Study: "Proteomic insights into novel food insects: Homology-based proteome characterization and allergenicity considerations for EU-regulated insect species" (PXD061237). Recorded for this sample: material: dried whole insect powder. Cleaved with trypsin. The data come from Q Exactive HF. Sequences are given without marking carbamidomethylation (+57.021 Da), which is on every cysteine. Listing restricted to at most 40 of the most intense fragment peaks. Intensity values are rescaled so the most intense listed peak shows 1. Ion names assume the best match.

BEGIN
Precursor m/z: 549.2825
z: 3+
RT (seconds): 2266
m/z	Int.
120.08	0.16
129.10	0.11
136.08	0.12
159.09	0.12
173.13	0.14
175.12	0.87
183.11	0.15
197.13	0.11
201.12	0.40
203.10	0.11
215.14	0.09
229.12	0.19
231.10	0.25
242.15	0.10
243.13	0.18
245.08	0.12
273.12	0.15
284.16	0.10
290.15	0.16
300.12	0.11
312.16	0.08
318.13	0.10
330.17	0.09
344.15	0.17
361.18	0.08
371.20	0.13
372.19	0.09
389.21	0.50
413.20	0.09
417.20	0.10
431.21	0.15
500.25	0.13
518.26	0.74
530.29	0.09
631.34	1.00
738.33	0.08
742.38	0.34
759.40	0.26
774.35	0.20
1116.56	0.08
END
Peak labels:
y1 +R: 175.12
y2 +D: 290.15
y3 +V: 389.21
y4 +E: 518.26
y5 +L: 631.34
y6 +Q: 759.40
y9 +EDL: 1116.56
b2 +LS: 201.12
b4 +TE: 431.21
b5 +V: 530.29
b7 +ED: 774.35
y2-NH3: 273.12
y3-H2O: 371.20
y3-NH3: 372.19
y4-H2O: 500.25
y6-NH3: 742.38
b2-H2O: 183.11
b3-H2O: 284.16
b4-H2O: 413.20
a2: 173.13
int TE-CO: 203.10
int LE-CO: 215.14
int EV: 229.12
int TE: 231.10
int LQ: 242.15
int LE: 243.13
int ED: 245.08
int STE-H2O: 300.12
int TEV-H2O: 312.16
int STE: 318.13
int TEV: 330.17
int VED: 344.15
int STEV: 417.20
Possible sequences:
* LSTEVEDLQLEVDR (confidence 99%)
PTMs: none | Calculated mass: 1644.8206 Da | Source protein: Myosin heavy chain isoform L (Mhc, A0A1B1NJ80) | Residues whose order the peaks leave open: L1-S2, T3-E4, E6-D7